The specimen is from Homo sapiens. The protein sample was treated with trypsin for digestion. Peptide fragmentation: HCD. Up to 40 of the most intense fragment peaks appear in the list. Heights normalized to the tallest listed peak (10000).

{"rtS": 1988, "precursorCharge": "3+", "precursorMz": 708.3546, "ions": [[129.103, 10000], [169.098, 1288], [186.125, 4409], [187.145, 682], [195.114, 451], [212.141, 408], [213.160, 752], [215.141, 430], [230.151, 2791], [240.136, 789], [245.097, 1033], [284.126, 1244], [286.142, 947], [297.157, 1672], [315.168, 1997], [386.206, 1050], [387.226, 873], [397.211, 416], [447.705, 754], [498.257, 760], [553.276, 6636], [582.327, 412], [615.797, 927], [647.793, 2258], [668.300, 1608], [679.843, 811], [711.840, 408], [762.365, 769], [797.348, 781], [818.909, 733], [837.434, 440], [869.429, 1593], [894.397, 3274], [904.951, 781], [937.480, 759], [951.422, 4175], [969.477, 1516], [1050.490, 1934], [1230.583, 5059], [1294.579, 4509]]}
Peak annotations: {"553.28": "y5", "668.30": "y6", "797.35": "y7", "894.40": "y8", "447.71": "y8²⁺", "951.42": "y9", "1050.49": "y10", "1294.58": "y12", "647.79": "y12²⁺", "711.84": "y13²⁺", "762.37": "y14²⁺", "818.91": "y15²⁺", "869.43": "y16²⁺", "904.95": "y17²⁺", "969.48": "y18²⁺", "186.13": "b2", "315.17": "b3", "386.21": "b4", "1230.58": "y12-CH4SO", "615.80": "y12-CH4SO²⁺", "679.84": "y13-CH4SO²⁺", "837.43": "y16-CH4SO²⁺", "169.10": "b2-NH3", "297.16": "b3-H2O", "582.33": "b6-H2O", "187.15": "internal TL-CO", "212.14": "internal TK-H2O", "215.14": "internal TL", "230.15": "internal TK", "245.10": "internal PM(ox)", "284.13": "internal GPE", "387.23": "internal ATLT"}
Proposed sequence: GKEATLTKPM(ox)VGPEDAGSYR - 99%
Formula: C90H147N25O32S | Theoretical neutral mass: 2122.0365 Da | Cleavages seen: 13 of 19 | Neutral mass: 2122.042 Da